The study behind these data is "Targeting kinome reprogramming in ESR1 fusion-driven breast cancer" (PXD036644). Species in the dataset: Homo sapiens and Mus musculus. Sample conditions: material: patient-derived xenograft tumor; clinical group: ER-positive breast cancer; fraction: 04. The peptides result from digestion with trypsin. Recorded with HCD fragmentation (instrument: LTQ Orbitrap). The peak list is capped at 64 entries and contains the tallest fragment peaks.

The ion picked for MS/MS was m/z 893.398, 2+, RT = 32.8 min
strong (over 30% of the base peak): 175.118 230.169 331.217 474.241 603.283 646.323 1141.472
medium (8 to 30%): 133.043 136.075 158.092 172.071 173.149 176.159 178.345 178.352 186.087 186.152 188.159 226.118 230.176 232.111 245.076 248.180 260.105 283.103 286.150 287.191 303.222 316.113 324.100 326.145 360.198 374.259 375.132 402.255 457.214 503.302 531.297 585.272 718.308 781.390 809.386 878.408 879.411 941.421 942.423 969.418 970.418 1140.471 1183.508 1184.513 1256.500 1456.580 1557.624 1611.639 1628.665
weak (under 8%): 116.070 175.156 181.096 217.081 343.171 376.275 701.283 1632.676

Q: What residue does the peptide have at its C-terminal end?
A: The residue is arginine (R).

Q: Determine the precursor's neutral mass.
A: Taking the proton mass 1.00728 off the m/z and then multiplying by 2 gives 1784.781 Da.

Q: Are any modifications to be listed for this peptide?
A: Modified: yes (a TMT 6/10/11-plex tag on the N-terminus and carbamidomethylation on C6).

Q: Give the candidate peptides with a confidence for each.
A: (tmt)-TAEDYC(cam)VDENGQR
ID confidence: very strong
Runners-up: none

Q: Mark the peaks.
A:
  175.118 y1
  360.198 y3
  474.241 y4
  603.283 y5
  718.308 y6
  1140.471 y9
  331.217 b1
  402.255 b2
  531.297 b3
  646.323 b4
  809.386 b5
  969.418 b6
  1183.508 b8
  158.092 y1-NH3
  286.150 y2-NH3
  343.171 y3-NH3
  457.214 y4-NH3
  585.272 y5-H2O
  701.283 y6-NH3
  303.222 a1
  374.259 a2
  503.302 a3
  781.390 a5
  941.421 a6
  172.071 internal-NG
  186.087 internal-GQ
  217.081 internal-ED-CO
  232.111 internal-C(cam)V-CO
  245.076 internal-ED
  260.105 internal-C(cam)V
  316.113 internal-AED
  324.100 internal-YC(cam)
  375.132 internal-C(cam)VD
  133.043 imm(C(cam))
  136.075 imm(Y)
  230.169 whole tag

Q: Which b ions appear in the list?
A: b1, b2, b3, b4, b5, b6 and b8.

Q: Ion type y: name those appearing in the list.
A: y1, y3, y4, y5, y6 and y9.

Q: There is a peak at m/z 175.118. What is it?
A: mz=175.118; ion=y1; description=the last residue (R), charge 1+